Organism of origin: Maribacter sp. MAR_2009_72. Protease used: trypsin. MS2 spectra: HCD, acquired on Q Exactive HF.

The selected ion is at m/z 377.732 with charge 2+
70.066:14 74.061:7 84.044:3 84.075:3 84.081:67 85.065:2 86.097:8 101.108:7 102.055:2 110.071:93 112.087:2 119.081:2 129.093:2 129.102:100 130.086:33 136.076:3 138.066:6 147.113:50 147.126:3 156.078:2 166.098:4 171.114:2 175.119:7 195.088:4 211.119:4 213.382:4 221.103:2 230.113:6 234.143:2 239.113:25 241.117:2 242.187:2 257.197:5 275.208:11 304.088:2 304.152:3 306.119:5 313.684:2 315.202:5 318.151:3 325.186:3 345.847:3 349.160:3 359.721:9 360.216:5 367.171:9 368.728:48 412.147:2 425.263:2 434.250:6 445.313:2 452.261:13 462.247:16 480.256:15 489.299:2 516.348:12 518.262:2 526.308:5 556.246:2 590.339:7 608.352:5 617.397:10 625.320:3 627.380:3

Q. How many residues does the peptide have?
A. Its length is 7 residues.

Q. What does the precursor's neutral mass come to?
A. Using (m/z − 1.00728) × 2, the mass is 753.449 Da.

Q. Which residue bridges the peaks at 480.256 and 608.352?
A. It works out to 128.096, which fits lysine (K) (residue mass 128.095).

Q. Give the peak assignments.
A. imm. T at 74.061, imm. K-17 at 84.081, imm. L/I at 86.097, imm. K at 101.108, imm. H at 110.071, y1-18 at 129.102, y1-17 at 130.086, y1 at 147.113, int. GI at 171.114, a2 at 211.119, b2-18 at 221.103, int. TAG at 230.113, b2 at 239.113, int. IK at 242.187, y2-18 at 257.197, y2 at 275.208, b4-18 at 349.160, b4 at 367.171, prec-18^2+ at 368.728, y4 at 445.313, a5 at 452.261, b5-18 at 462.247, b5 at 480.256, y5 at 516.348, b6-18 at 590.339, b6 at 608.352, y6 at 617.397

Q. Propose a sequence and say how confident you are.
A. HTAGIKK
Confidence: 99%
Runners-up: none